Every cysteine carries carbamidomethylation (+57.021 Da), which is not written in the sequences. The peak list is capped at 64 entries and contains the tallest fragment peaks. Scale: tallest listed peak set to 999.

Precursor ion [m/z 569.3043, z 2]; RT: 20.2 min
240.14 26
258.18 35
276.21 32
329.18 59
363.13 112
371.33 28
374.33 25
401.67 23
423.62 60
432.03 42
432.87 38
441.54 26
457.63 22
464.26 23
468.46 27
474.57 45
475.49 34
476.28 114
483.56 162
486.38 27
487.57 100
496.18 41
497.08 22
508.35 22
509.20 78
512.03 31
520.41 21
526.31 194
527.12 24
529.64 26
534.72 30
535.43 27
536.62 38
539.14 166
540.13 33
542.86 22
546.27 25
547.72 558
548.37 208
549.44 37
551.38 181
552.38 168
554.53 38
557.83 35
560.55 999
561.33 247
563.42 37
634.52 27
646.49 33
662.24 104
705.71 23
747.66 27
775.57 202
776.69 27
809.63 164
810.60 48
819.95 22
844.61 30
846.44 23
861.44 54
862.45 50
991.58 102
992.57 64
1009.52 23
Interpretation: [Carbamyl]-ERPHVLSEK
Match probability: 0.75
Also possible: none of these, probability 0.25
Precursor neutral mass: 1136.594 Da
Assignments:
276.21 y2 +EK
363.13 y3 +S
476.28 y4 +L
809.63 y7 +PHV
483.56 y8++ +R
329.18 b2 +[Carbamyl]-ER
563.42 b4 +PH
662.24 b5 +V
775.57 b6 +L
991.58 b8 +SE
258.18 y2-H2O
546.27 b4-NH3
560.55 precursor-H2O++
776.69 b6 isotope
810.60 y7 isotope
992.57 b8 isotope

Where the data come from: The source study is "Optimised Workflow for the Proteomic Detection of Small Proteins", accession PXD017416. Organism of origin: Bacillus subtilis subsp. subtilis str. 168. Experimental condition: strain: 168 trp+; material: cells; extract: Lys-C digest; method: LTQ Orbitrap Elite, CID. Fragmented using CID. Fragment tolerance: 0.5 m/z.